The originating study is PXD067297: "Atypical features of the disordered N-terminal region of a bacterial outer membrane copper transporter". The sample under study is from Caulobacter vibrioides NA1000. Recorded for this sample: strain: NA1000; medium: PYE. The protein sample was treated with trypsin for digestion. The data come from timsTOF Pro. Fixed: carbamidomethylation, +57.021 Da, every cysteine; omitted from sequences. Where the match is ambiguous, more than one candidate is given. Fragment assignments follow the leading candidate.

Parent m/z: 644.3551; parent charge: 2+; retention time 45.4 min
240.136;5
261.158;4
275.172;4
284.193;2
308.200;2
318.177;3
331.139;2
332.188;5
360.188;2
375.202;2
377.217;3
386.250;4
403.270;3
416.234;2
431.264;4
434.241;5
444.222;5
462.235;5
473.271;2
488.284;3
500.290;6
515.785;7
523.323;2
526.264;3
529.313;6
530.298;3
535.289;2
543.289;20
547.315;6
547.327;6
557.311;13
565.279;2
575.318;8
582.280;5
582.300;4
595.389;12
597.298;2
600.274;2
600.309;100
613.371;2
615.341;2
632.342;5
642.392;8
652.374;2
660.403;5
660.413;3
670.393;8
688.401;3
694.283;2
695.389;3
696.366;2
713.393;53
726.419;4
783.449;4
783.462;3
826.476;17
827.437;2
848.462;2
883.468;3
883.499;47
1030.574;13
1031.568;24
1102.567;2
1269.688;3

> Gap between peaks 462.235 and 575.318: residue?
For a gap of 113.083, the match is leucine or isoleucine (L/I), with residue mass 113.084.

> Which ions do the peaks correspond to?
275.172 = y_3+; 332.188 = y_4+; 543.289 = y_6+; 600.309 = y_7+; 713.393 = y_8+; 826.476 = y_9+; 883.499 = y_10+; 1030.574 = y_11+; 515.785 = y_11++; 462.235 = b_5+; 575.318 = b_6+; 688.401 = b_7+; 526.264 = y_6-NH3+; 696.366 = y_8-NH3+; 240.136 = b_3-H2O+; 444.222 = b_5-H2O+; 557.311 = b_6-H2O+; 670.393 = b_7-H2O+; 434.241 = a_5+; 547.327 = a_6+; 660.403 = a_7+; 261.158 = int. IF; 431.264 = int. IFGL

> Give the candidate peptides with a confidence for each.
GSIFGLLGPNGAGK
Reliability: 99%
Further peaks fit a co-eluting peptide: VSDGFGMPLPIR, charge 2, m/z 644.84; its peaks: 595.389 = y_5+; 694.283 = b_7+; 783.449 = y_7+; 1102.567 = y_10+